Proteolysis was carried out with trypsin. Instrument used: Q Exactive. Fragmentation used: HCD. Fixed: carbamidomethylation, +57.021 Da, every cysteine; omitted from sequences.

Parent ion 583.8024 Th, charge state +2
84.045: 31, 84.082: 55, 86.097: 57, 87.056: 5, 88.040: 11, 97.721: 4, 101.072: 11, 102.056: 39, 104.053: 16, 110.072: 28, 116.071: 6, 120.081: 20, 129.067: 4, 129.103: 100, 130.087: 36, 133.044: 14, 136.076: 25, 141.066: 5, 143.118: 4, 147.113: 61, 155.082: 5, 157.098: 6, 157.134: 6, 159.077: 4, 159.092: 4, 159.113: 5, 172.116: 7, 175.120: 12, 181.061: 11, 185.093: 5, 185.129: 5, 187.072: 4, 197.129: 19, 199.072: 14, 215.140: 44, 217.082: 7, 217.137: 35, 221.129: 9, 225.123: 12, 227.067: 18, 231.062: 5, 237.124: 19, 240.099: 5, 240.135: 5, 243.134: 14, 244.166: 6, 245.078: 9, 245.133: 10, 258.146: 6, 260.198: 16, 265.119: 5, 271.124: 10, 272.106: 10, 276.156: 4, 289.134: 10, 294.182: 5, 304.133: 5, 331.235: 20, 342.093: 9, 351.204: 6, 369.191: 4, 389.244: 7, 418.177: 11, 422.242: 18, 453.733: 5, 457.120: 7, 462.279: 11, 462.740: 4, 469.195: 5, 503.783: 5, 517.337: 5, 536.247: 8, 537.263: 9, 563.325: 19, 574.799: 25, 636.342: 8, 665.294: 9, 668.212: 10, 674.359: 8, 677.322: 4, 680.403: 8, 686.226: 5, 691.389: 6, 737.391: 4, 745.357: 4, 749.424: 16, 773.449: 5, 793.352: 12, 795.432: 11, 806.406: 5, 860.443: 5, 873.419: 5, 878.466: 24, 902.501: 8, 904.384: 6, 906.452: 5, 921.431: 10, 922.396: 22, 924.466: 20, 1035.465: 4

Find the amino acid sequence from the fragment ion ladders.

Precursor at m/z 583.8024 and 2+, hence neutral mass 1165.590 Da.

y ladder, starting at 19.018 for water plus a proton, read from the C-terminus:
y1 147.113: +128.095 = K
y2 294.182: +147.069 = F
y3 351.204: +57.022 = G
y4 422.242: +71.038 = A
y6 636.342: +214.100 = a gap (could be D + V, in either order)
y7 749.424: +113.082 = L/I
y8 878.466: +129.042 = E
Subtracting the last y ion from MH+: 288.13 = a gap (could be C(+57.02) + K, in either order)

Take a proton (1.007) as the start and read the b series from the N-terminus:
b2 289.134: +288.127 = a gap (could be C(+57.02) + K, in either order)
b3 418.177: +129.043 = E
b? 745.357: +327.180 = a stretch of undetermined residues
b? 873.419: +128.062 = a gap (could be Q, or A + G, in either order)
What is left from the last b ion to MH+ less water: 275.17 = a gap (could be F + K, in either order)

What the steps support is [gap 288.127]EL[gap 214.100]AGFK; they leave the rest open. Read L as L or I.

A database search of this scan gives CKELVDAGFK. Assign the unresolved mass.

288.127 Da is C[+57.0215]K, whose residues add up to 288.126.
214.100 Da is VD, whose residues add up to 214.095.
Calculated mass 1165.580 Da; observed 1165.590 Da.

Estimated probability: 99%
Ion assignments: 147.113 = y1, 294.182 = y2, 351.204 = y3, 422.242 = y4, 636.342 = y6, 749.424 = y7, 878.466 = y8, 503.783 = y9^2, 289.134 = b2, 418.177 = b3, 745.357 = b6, 873.419 = b8, 129.103 = y1-18, 130.087 = y1-17, 271.124 = b2-18, 272.106 = b2-17, 133.044 = a1, 574.799 = parent-18^2, 84.045 = imm(E-18), 84.082 = imm(K-17), 86.097 = imm(L/I), 88.040 = imm(D), 102.056 = imm(E), 120.081 = imm(F)